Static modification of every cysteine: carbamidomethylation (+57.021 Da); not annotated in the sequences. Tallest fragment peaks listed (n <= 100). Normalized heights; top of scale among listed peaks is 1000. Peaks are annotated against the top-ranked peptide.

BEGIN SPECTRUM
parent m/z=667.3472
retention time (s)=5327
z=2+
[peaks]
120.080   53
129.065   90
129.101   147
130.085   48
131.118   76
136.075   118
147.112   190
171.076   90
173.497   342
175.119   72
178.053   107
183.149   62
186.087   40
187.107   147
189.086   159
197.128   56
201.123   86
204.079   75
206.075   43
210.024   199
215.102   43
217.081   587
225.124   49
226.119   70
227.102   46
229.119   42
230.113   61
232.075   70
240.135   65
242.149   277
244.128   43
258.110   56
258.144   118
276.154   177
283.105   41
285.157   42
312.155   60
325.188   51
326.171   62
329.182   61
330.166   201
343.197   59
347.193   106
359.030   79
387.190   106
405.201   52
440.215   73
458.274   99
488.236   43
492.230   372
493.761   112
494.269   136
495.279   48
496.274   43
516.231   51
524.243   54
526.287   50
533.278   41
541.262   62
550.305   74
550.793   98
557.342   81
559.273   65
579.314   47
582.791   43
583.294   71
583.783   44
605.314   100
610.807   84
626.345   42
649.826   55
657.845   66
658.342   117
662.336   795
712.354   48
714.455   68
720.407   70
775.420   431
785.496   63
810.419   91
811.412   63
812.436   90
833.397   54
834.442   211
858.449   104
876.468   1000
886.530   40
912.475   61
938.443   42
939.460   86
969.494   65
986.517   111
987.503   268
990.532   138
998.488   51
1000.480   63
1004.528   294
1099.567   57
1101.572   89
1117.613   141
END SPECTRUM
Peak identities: y1 +K (147.112), y2 +E (276.154), y3 +E (405.201), y4 +S (492.230), y5 +L (605.314), y6 +G (662.336), y7 +L (775.420), y8 +T (876.468), y9 +Q (1004.528), y10 +L (1117.613), b2 +TD (217.081), b3 +L (330.166), b5 +QT (559.273), y1-H2O (129.101), y1-NH3 (130.085), y2-H2O (258.144), y3-H2O (387.190), y8-H2O (858.449), y9-H2O (986.517), y9-NH3 (987.503), y9-H2O++ (493.761), y10-H2O++ (550.305), y10-NH3++ (550.793), b3-H2O (312.155), b4-H2O (440.215), b5-H2O (541.262), b7-NH3 (712.354), b9-NH3 (912.475), a2 (189.086), p-H2O++ (658.342), int LS (201.123), int DL (229.119), int QT (230.113), int LQ (242.149), int LQT-H2O (325.188), int LQT (343.197)
Ranked matches:
  TDLQTLGLSEEK	0.99
Formula: C56H96N14O23 | Monoisotopic mass: 1332.6773 Da | Share of listed intensity explained: 58% | Bond coverage: 10 of 11 | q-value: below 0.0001 | Organism: Mus musculus | Residues whose order the peaks leave open: T1-D2

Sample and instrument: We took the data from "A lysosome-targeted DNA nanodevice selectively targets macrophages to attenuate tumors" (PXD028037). The analysed material came from Mus musculus. Digestion: trypsin. Fragment spectra were generated by HCD and measured on Orbitrap Fusion Lumos.